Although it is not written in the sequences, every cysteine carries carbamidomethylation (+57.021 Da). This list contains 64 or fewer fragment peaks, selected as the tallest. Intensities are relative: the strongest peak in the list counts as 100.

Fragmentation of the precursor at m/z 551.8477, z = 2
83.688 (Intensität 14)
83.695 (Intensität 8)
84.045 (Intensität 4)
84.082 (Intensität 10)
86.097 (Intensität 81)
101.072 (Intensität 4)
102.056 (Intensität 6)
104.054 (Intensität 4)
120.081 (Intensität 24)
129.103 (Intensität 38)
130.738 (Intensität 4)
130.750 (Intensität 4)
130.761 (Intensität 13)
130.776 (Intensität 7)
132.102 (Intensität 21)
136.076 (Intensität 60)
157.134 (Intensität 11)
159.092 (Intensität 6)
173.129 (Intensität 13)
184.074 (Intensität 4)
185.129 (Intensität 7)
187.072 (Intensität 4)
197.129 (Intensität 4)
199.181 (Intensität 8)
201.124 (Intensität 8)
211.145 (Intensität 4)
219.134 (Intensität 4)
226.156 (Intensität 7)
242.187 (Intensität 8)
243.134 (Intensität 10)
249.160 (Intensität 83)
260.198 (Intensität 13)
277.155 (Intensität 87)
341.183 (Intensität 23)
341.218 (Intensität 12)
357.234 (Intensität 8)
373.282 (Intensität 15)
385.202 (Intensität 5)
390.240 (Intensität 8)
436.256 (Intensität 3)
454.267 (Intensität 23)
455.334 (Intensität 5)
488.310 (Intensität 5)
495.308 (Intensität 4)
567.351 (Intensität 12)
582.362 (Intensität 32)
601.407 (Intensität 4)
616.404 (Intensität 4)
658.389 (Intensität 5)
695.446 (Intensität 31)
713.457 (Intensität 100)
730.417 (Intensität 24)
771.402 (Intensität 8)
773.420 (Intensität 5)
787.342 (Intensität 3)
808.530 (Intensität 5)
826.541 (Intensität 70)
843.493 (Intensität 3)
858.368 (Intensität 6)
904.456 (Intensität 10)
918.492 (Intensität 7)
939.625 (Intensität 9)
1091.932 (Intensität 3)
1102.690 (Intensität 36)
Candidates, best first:
* YLLPKDIKL, high
Elemental formula: C54H91N11O13
Error: +1.0 ppm
Explained intensity: 72%
Backbone bonds with an ion: 8 of 8
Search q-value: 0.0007
From protein: Ras-like protein family member 11A (RASL11A, Q6T310)
Measured neutral mass: 1101.681 Da
What each peak is:
ion	m/z
K-NH3 immonium	84.08
L/I immonium	86.10
y1	132.10
Y immonium	136.08
LP internal	211.15
PK internal	226.16
y2-H2O	242.19
a2	249.16
y2	260.20
b2	277.16
PKD internal	341.18
y6(2+)	357.23
y3	373.28
b3	390.24
LPKD internal	454.27
y4	488.31
PKDIK internal	582.36
y5	616.40
y6-H2O	695.45
y6	713.46
b6	730.42
y7-H2O	808.53
y7	826.54
b7	843.49
y8	939.63
precursor	1102.69

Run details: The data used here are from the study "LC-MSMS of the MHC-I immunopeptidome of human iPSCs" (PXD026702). The sample was taken from Homo sapiens. Experimental condition: strain: hiPSC22; material: cells; treatment: interferon gamma; dose: 40 ng/mL; time: 72 hours; extract: MHC class I immunoprecipitation (W6/32). Enzyme field: none; sample not digested. Data acquired on Q Exactive HF.